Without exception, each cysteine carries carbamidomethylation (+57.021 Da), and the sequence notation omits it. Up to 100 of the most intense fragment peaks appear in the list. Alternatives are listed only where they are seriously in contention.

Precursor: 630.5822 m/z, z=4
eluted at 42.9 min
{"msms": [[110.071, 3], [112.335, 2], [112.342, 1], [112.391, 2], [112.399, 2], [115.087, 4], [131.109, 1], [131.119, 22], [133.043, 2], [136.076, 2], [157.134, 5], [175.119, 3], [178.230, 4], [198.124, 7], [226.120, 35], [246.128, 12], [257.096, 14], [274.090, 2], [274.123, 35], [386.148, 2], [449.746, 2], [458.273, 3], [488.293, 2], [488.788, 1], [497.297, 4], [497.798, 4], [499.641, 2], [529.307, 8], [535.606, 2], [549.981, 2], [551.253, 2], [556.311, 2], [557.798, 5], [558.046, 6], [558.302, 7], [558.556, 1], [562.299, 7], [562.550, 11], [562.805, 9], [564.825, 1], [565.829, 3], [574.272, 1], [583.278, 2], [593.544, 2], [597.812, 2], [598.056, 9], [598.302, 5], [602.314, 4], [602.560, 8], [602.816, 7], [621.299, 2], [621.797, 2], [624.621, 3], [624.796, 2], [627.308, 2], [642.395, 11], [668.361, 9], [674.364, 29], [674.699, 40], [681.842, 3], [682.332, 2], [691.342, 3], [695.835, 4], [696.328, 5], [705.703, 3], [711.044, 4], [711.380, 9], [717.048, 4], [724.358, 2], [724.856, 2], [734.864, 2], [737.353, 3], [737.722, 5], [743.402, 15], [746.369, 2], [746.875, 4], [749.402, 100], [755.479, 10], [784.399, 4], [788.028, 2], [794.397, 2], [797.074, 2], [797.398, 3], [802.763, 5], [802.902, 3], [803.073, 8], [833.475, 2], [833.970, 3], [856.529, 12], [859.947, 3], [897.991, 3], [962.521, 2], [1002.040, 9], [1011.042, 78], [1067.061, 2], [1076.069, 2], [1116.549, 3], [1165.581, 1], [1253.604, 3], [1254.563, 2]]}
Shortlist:
- ICPQPEEHRIQ(+0.98)HHTLLASPVR, 85%
- ICPQPEEHR(+0.98)IQHHTLLASPVR, 10%
Modifications: deamidation on Q11
Chemical formula: C109H175N35O32S
Share of listed intensity explained: 65%
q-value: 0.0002
Order not shown by the fragments: H8-R9, I10-Q11, S18-V20
Peak identities (top candidate): 110.07 is immonium H, 133.04 is immonium C(cam), 175.12 is y1, 198.12 is internal PQ-28, 226.12 is internal PQ, 246.13 is a2, 274.12 is b2, 386.15 is internal CPQ, 458.27 is y4, 488.29 is y9-18^2, 488.79 is y9-17^2, 497.30 is y9^2, 497.80 is y9^2 isotope, 529.31 is y5, 562.30 is y19^4, 562.55 is y19^4 isotope, 562.81 is y19^4 2nd isotope, 565.83 is y10^2, 574.27 is b9^2, 602.31 is y20^4, 602.56 is y20^4 isotope, 602.82 is y20^4 2nd isotope, 642.40 is y6, 674.36 is y17^3, 674.70 is y17^3 isotope, 717.05 is y18^3, 749.40 is y19^3, 755.48 is y7, 833.48 is y14^2, 856.53 is y8, 897.99 is y15^2, 962.52 is y16^2, 1002.04 is y17-18^2, 1011.04 is y17^2

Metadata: Sample source (organism): Mus musculus. Experimental condition: strain: MIN6; material: small extracellular vesicles from beta cells; treatment: pro-inflammatory cytokines. Digestion: trypsin. Fragmentation: HCD; instrument: Orbitrap Fusion Lumos.